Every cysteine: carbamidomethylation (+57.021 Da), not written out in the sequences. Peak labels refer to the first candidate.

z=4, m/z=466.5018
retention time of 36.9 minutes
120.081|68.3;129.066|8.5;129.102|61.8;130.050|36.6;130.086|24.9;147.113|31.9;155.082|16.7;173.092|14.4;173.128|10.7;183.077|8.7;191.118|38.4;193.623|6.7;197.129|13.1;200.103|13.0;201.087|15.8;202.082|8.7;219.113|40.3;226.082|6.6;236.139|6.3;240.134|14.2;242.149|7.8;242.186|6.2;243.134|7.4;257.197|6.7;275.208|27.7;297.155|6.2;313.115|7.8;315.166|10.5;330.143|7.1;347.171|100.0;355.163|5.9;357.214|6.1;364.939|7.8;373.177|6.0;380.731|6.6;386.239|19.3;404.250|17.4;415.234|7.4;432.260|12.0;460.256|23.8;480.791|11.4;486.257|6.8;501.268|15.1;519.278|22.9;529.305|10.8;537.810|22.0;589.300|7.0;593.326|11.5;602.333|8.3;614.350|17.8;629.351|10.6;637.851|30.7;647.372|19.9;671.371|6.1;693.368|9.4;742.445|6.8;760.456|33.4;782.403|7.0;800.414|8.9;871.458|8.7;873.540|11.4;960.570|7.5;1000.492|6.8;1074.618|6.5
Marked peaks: 147.113 y1 +K; 275.208 y2 +K; 404.250 y3 +E; 519.278 y4 +D; 647.372 y5 +K; 760.456 y6 +L; 380.731 y6²⁺; 873.540 y7 +I; 960.570 y8 +S; 480.791 y8²⁺; 1074.618 y9 +N; 537.810 y9²⁺; 602.333 y10²⁺ +E; 637.851 y11²⁺ +A; 219.113 b2 +FA; 347.171 b3 +Q; 460.256 b4 +L; 589.300 b5 +E; 129.102 y1-H2O; 130.086 y1-NH3; 257.197 y2-H2O; 386.239 y3-H2O; 193.623 y3-H2O²⁺; 501.268 y4-H2O; 742.445 y6-H2O; 593.326 y10-H2O²⁺; 693.368 y12-H2O²⁺; 330.143 b3-NH3; 191.118 a2; 432.260 a4; 173.092 int(EA-CO); 183.077 int(EA-H2O); 200.103 int(AQ); 201.087 int(EA); 202.082 int(NS); 242.149 int(QL); 242.186 int(LK); 243.134 int(LE); 297.155 int(NSI-H2O); 315.166 int(NSI); 357.214 int(LKD); 486.257 int(LKDE); 120.081 imm(F)
Suggested sequence: FAQLEAENSILKDEKK (confidence 99%)
Modifications: none | Elemental formula: C82H135N21O28 | Mass error: -0.2 ppm | Share of listed intensity explained: 79% | Cleavages seen: 14 of 15 | Protein: A-kinase anchor protein 9 (AKAP9, Q99996) | Residues whose order the peaks leave open: F1-A2

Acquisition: Sample: Homo sapiens. The protease used was trypsin. Fragmentation = HCD.